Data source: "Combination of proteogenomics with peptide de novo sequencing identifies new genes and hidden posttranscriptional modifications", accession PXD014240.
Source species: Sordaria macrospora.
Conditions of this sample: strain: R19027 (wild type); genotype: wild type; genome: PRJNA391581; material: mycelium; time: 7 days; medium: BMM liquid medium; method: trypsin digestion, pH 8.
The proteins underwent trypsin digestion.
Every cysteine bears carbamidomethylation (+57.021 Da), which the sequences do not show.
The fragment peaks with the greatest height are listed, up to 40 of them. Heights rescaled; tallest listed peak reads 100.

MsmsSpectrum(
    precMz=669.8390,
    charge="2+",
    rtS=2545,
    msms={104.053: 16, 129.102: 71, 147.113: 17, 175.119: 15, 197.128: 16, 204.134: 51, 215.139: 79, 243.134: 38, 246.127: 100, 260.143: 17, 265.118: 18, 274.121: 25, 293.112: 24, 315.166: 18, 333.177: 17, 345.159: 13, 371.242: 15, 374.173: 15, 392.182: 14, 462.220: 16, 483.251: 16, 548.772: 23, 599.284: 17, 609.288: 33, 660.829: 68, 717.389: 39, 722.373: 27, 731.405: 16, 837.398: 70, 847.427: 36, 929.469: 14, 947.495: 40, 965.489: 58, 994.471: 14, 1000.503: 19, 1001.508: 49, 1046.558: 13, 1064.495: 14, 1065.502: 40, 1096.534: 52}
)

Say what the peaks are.
| m/z | ion |
|---|---|
| 104.05 | imm. M |
| 129.10 | y1-H2O |
| 147.11 | y1 |
| 204.13 | y2 |
| 215.14 | a2 |
| 243.13 | b2 |
| 260.14 | MK internal |
| 315.17 | y3-H2O |
| 333.18 | y3 |
| 374.17 | b3 |
| 462.22 | y4 |
| 483.25 | y8++ |
| 548.77 | y9++ |
| 599.28 | b5-H2O |
| 609.29 | y5 |
| 660.83 | prec-H2O++ |
| 722.37 | y6 |
| 837.40 | y7 |
| 965.49 | y8 |
| 1096.53 | y9 |

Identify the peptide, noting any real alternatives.
EIMKDIFEEGK
Conf.: good, 90%

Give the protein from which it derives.
6-phosphogluconolactonase (SMACR_00174, A0A8S8ZIU3), residues 215 to 225.

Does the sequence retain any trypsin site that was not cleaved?
Uncut after K4; total 1.

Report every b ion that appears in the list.
b2 and b3.